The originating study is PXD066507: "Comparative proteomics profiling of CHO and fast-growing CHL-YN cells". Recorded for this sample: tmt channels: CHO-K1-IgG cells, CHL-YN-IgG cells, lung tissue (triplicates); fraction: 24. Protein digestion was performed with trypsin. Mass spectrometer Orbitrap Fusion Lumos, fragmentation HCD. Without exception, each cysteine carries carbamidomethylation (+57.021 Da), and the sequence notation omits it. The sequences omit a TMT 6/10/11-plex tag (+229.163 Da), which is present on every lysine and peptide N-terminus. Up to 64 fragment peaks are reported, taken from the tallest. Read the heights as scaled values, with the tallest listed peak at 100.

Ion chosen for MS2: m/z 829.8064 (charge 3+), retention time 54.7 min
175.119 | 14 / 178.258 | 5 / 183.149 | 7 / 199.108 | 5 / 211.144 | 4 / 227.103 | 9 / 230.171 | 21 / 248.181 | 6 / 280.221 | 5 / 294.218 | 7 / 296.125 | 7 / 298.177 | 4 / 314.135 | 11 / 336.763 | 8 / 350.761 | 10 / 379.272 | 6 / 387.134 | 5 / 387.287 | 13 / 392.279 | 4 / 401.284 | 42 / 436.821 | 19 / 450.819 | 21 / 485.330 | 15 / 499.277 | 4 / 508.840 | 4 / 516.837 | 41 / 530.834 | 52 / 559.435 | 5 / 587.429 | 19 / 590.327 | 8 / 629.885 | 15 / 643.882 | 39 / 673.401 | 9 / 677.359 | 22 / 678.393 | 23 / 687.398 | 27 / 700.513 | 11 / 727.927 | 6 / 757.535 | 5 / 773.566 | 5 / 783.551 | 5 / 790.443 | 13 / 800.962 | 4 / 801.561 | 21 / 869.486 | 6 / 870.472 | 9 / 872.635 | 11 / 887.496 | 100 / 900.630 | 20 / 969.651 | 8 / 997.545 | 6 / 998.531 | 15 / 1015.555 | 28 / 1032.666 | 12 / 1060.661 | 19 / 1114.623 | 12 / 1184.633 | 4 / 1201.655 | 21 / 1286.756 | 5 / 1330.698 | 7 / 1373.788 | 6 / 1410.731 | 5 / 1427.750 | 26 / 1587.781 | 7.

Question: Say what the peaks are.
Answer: {"y1": 175.119, "int. PL-CO": 183.149, "int. PE-CO": 199.108, "int. PL": 211.144, "int. PE": 227.103, "cleaved tag": 230.171, "b1 2+": 294.218, "int. PES-H2O": 296.125, "int. PLS": 298.177, "int. PES": 314.135, "b2 2+": 350.761, "int. CPE": 387.134, "b3-H2O 2+": 392.279, "b3 2+": 401.284, "b4 2+": 450.819, "y9-H2O 2+": 499.277, "b5 2+": 530.834, "a1": 559.435, "b1": 587.429, "y5": 590.327, "b7 2+": 643.882, "y6": 677.359, "b8-H2O 2+": 678.393, "b8 2+": 687.398, "b2": 700.513, "b9-H2O 2+": 727.927, "a3": 773.566, "b3-H2O": 783.551, "y7": 790.443, "b10 2+": 800.962, "b3": 801.561, "y8-H2O": 869.486, "y8-NH3": 870.472, "a4": 872.635, "y8": 887.496, "b4": 900.630, "y9-H2O": 997.545, "y9-NH3": 998.531, "y9": 1015.555, "a5": 1032.666, "b5": 1060.661, "y10": 1114.623, "y11-NH3": 1184.633, "y11": 1201.655, "b7": 1286.756, "y12": 1330.698, "b8": 1373.788, "y13-NH3": 1410.731, "y13": 1427.750, "y14": 1587.781}

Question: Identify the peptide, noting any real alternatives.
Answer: KLTVCPESVQPLSSQSLR, secure

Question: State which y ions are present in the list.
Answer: y1, y5, y6, y7, y8, y9, y10, y11, y12, y13 and y14.

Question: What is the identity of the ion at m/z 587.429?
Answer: m/z 587.429 represents b1, namely the first residue (K), charge 1+.

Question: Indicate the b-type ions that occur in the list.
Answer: b1, b2, b3, b4, b5, b7, b8 and b10.